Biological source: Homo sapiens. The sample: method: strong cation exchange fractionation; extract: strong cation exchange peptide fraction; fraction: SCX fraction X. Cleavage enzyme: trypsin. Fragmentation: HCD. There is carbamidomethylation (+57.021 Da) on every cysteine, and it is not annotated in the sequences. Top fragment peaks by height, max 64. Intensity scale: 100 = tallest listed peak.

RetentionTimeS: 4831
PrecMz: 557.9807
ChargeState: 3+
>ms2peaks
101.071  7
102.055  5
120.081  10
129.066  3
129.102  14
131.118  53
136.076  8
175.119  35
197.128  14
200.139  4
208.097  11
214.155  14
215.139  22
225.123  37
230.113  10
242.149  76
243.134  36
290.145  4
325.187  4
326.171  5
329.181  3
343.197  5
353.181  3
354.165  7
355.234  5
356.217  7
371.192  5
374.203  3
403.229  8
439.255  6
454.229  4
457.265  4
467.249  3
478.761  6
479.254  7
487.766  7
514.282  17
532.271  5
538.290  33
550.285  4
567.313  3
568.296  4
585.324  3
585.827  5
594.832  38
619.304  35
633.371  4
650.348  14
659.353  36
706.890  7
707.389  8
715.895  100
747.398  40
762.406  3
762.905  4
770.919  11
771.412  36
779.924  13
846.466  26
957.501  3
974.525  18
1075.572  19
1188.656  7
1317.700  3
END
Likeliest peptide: IQLELTQVKSEIDR
How sure: 99%
Alternatives: -
Elemental formula: C72H126N20O25
Theoretical neutral mass: 1670.9203 Da
Matched intensity: 83%
Bond coverage: 13 of 13
Protein match: Myosin-3 (MYH3, P11055)
Marked peaks:
y12(2+): 715.895
b2: 242.149
y6: 747.398
y10(2+): 594.832
b2-17: 225.123
y13-17(2+): 771.412
int(LE): 243.134
y11(2+): 659.353
y1: 175.119
y5: 619.304
y9(2+): 538.290
y7: 846.466
int(LT): 215.139
y9: 1075.572
y8: 974.525
int(LT-18): 197.128
y11-18(2+): 650.348
a2: 214.155
y13(2+): 779.924
y13-18(2+): 770.919
int(TQ): 230.113
y3: 403.229
y12-18(2+) M+1: 707.389
y8-17(2+): 479.254
y10: 1188.656
int(LEL): 356.217
y12-18(2+): 706.890
y8(2+): 487.766
immonium Q: 101.071
y8-18(2+): 478.761
int(LTQ): 343.197
y4: 532.271
int(QLE): 371.192
immonium E: 102.055
y10-18(2+): 585.827
b3: 355.234
y2: 290.145
int(LTQ-18): 325.187
int(LELT): 457.265
int(TQV): 329.181
b4-17: 467.249
y8-17: 957.501
y11: 1317.700
y6(2+): 374.203
int(QLE-18): 353.181